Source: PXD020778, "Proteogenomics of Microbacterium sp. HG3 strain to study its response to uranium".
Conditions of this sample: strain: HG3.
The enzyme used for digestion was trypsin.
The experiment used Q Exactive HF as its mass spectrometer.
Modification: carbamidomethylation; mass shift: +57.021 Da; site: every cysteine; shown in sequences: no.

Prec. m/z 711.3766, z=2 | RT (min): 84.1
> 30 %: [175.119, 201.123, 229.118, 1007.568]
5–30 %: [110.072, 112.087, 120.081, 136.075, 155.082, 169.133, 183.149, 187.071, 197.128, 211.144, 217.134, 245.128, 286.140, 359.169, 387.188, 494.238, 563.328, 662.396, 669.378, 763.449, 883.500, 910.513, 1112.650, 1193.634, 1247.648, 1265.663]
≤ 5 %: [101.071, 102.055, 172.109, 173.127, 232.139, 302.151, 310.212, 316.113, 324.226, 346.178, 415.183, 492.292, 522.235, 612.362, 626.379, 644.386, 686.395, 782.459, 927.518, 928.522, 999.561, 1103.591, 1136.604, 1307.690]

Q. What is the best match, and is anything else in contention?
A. VEGEPFTVAFIGR
Confidence: 99%

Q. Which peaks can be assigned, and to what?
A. 102.055 is immonium E, 112.087 is immonium R-NH3, 120.081 is immonium F, 175.119 is y1, 187.071 is internal-EG, 201.123 is a2, 217.134 is internal-PF-CO, 229.118 is b2, 232.139 is y2, 245.128 is internal-PF, 286.140 is b3, 316.113 is internal-EGE, 346.178 is internal-PFT, 387.188 is a4, 415.183 is b4, 492.292 is y4, 563.328 is y5, 662.396 is y6, 763.449 is y7, 910.513 is y8, 1007.568 is y9, 1136.604 is y10, 1193.634 is y11, 1247.648 is b12

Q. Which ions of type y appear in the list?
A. y1, y2, y4, y5, y6, y7, y8, y9, y10 and y11.

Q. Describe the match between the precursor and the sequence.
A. That is an error of +2.5 ppm, since the calculated m/z is 711.3748.

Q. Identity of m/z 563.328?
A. The ion at m/z 563.328 is y5, corresponding to the last 5 residues (AFIGR), charge 1+.